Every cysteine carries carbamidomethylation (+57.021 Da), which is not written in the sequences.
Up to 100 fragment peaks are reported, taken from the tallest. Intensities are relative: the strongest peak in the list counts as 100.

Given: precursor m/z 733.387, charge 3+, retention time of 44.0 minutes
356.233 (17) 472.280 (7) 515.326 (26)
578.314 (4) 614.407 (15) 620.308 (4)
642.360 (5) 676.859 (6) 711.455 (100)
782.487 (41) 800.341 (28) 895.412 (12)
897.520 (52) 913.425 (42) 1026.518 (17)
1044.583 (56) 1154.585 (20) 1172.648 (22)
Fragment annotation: 515.326 y4, 614.407 y5, 711.455 y6, 356.233 y6^2, 782.487 y7, 897.520 y8, 1044.583 y9, 1172.648 y10, 800.341 b8, 913.425 b9, 1026.518 b10, 1154.585 b11, 578.314 y10-NH3^2, 895.412 b9-H2O
Ranked matches:
  ALGEAQDDILQFDAPVLINR 90%
Modifications: none
Chemical formula: C97H156N26O32
Theoretical neutral mass: 2197.1379 Da
Bonds covered: 9 of 19
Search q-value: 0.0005

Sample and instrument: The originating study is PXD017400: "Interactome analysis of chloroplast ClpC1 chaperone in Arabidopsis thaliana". Organism of origin: Arabidopsis thaliana. Sample details: material: rosette leaf, StrepTactin affinity eluate. Proteins were digested with trypsin. Source instrument: Q Exactive.